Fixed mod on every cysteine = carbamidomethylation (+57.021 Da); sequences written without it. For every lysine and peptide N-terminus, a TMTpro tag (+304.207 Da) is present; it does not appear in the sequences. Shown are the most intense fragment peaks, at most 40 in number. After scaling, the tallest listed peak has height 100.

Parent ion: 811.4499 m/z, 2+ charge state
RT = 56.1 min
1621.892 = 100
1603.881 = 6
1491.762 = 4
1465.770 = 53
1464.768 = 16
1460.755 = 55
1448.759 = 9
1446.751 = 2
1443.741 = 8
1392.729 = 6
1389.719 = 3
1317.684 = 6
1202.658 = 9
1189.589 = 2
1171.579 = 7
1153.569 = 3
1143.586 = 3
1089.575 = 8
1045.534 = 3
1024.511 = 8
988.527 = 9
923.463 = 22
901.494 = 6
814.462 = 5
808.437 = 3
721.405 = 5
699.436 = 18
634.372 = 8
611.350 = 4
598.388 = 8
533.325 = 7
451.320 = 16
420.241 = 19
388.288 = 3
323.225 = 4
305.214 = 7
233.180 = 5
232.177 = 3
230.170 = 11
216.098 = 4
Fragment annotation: 451.32 [y1], 598.39 [y2], 699.44 [y3], 814.46 [y4], 901.49 [y5], 988.53 [y6], 1089.58 [y7], 1202.66 [y8], 420.24 [b1], 533.33 [b2], 634.37 [b3], 721.41 [b4], 808.44 [b5], 923.46 [b6], 1024.51 [b7], 1171.58 [b8], 1153.57 [b8-H2O], 1143.59 [a8], 1621.89 [precursor], 305.21 [cleaved tag]
Proposed sequence: DLTSSDTFK, 99%
Molecular formula: C59[13C]14H118N12[15N]4O24; Theoretical neutral mass: 1620.8856 Da; Error: -0.2 ppm; Cleavages seen: 8 of 8; Measured neutral mass: 1620.885 Da; Stretches of unproven order: none

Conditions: The sample analysed here came from Rattus norvegicus. Sample details: material: hippocampus; time: young adult (8 weeks old at start); tmt mix: ethanol gavage and water gavage rats; fraction: 24. Cleavage enzyme: trypsin. Spectrometer: Q Exactive HF.